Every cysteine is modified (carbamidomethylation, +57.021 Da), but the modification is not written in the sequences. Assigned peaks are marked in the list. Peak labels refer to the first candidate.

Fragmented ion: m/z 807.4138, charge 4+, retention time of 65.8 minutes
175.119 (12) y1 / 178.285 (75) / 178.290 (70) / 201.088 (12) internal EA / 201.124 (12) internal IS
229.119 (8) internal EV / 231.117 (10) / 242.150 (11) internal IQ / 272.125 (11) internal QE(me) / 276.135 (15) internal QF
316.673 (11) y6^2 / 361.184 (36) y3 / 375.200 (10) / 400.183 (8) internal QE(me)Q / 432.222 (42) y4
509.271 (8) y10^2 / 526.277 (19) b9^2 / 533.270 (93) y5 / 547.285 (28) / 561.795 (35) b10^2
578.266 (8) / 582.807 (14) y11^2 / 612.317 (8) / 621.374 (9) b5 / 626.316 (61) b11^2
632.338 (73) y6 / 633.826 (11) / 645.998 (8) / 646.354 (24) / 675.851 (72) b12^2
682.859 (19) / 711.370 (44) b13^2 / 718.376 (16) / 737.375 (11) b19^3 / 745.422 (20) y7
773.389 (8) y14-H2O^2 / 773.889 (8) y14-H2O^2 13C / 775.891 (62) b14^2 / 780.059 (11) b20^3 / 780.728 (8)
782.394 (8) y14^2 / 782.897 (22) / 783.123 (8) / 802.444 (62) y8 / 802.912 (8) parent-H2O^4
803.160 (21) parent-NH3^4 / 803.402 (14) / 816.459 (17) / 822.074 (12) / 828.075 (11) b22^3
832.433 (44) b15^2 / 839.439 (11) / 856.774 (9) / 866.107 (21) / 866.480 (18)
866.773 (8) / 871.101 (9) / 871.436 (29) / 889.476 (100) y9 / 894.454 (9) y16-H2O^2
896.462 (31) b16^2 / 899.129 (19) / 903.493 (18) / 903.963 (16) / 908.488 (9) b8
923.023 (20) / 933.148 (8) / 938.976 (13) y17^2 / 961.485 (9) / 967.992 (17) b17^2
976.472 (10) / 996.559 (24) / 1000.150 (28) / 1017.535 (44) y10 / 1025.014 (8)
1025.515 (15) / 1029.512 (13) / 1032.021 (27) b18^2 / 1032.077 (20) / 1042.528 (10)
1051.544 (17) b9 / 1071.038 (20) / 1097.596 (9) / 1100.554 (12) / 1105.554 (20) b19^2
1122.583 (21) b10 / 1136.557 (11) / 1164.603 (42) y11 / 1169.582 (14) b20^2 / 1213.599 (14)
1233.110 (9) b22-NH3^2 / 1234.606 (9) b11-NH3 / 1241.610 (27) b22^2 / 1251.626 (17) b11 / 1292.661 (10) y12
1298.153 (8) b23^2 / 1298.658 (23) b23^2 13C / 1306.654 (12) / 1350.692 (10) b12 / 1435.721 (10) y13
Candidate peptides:
- KHEIISEAE(me)AEVAEIQE(me)QFQSGLVTAGER [0.70]
- KHEIISE(me)AEAEVAEIQE(me)QFQSGLVTAGER [0.15]
Protein: DNA-directed RNA polymerase subunit beta' (rpoC, P0A8T8)
Taxon: Escherichia coli

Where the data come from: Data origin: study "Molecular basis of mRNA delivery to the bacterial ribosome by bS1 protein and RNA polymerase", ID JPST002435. The sample was obtained from Escherichia coli. Recorded for this sample: fraction: peptide SEC fraction 6. Enzyme used for proteolysis: trypsin. Acquired on Orbitrap Fusion Lumos with HCD.